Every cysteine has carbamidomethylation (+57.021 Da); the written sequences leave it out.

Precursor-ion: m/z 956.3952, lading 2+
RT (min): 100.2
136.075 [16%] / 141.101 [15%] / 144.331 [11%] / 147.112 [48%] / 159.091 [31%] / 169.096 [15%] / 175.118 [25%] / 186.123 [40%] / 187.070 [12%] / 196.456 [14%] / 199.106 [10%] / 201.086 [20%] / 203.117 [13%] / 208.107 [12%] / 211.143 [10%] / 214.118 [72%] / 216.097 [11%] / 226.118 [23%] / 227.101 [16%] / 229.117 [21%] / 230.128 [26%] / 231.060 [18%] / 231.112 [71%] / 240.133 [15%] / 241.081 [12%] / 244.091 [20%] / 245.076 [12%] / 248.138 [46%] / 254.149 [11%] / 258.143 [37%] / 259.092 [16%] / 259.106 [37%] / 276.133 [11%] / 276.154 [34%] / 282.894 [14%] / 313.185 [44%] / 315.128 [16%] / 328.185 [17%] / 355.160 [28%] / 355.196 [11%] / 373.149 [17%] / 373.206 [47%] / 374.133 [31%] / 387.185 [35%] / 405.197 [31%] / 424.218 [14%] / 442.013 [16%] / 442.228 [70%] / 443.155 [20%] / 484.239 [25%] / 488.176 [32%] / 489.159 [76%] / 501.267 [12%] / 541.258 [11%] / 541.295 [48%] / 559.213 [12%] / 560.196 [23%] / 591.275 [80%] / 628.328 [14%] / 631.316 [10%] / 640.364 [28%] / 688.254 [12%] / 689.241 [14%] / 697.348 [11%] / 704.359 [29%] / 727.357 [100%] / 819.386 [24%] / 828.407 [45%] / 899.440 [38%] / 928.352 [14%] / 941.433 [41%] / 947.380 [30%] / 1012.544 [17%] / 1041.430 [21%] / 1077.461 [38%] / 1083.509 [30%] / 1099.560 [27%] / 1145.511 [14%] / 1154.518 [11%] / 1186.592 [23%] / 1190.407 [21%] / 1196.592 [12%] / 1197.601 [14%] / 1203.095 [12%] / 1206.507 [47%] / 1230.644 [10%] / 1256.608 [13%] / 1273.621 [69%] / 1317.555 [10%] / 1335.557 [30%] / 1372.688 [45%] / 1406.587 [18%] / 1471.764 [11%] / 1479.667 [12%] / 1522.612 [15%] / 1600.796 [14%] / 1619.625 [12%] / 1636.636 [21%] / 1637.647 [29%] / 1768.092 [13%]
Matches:
1. QFDDAEEEEDIWEEK, probability 99%
Modified residues: none
Molecular formula: C82H114N18O35
Error: +3.4 ppm
Taxon: Sparus aurata
Peak labels: y1 +K 147.11 | y2 +E 276.15 | y3 +E 405.20 | y4 +W 591.28 | y5 +I 704.36 | y6 +D 819.39 | y8 +EE 1077.46 | y9 +E 1206.51 | y10 +E 1335.56 | y11 +A 1406.59 | b2 +QF 276.13 | b13 1636.64 | y2-H2O 258.14 | y3-H2O 387.19 | y10-H2O 1317.56 | b2-NH3 259.11 | b3-H2O 373.15 | b3-NH3 374.13 | b4-H2O 488.18 | b4-NH3 489.16 | b5-H2O 559.21 | b5-NH3 560.20 | b6-H2O 688.25 | b6-NH3 689.24 | b10-H2O 1190.41 | a2 248.14 | p-H2O^2+ 947.38 | imm. W 159.09 | b13 iso1 1637.65
Probably co-isolated: NVVEVVSSSLATPEQPEK/2 at m/z 957.00, with b2 214.12 | b3 313.19 | y3 373.21 | b4 442.23 | y4 501.27 | b5 541.30 | b6 640.36 | y6 727.36 | y7 828.41 | y8 899.44 | y10 1099.56 | y11 1186.59 | y12 1273.62 | y13 1372.69 | y14 1471.76 | y15 1600.80

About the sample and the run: The sample was sourced from Sparus aurata. Recorded for this sample: material: skin mucus; treatment: hypoxia. The digestion used trypsin. Instrument used: Q Exactive.